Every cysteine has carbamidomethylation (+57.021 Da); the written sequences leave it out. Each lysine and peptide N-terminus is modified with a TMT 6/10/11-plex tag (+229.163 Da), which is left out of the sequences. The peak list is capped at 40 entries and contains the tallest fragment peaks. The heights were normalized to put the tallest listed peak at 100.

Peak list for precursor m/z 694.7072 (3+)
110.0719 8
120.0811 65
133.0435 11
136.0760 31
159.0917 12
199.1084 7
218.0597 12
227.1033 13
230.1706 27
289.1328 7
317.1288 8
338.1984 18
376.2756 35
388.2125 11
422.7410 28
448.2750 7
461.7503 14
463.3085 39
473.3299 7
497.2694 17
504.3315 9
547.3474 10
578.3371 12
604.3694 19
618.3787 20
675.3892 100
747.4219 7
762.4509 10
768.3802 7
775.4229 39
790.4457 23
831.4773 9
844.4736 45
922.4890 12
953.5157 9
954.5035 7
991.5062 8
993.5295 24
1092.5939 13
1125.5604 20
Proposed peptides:
1) AFVGWYN[Deamidated]GLPENQK: 95%
Molecular formula: C92[13C]8H146N20[15N]2O26
Monoisotopic mass: 2081.0988 Da
Precursor mass error: +0.5 ppm
Backbone bonds with an ion: 11 of 13
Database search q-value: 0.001
Source protein: NADPH:adrenodoxin oxidoreductase, mitochondrial (Fdxr, P56522)
Organism: Rattus norvegicus
Measured neutral mass: 2081.100 Da
Labelled peaks: y1 = 376.2756, y2 = 504.3315, y3 = 618.3787, y4 = 747.4219, y5 = 844.4736, y5++ = 422.7410, y11++ = 768.3802, b2 = 448.2750, b3 = 547.3474, b4 = 604.3694, b5 = 790.4457, b6 = 953.5157, b8 = 1125.5604, a5 = 762.4509, internal-PE-CO = 199.1084, internal-PE = 227.1033, F immonium = 120.0811, Y immonium = 136.0760, W immonium = 159.0917, tag ion = 230.1706

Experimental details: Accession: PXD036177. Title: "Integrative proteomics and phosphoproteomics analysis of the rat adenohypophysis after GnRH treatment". Sample from Rattus norvegicus. The sample: material: adenohypophysis; multiplexed conditions: negative control and GnRH (gonadorelin) treated. Enzyme: trypsin. The spectra come from Q Exactive HF, and fragmentation was by HCD.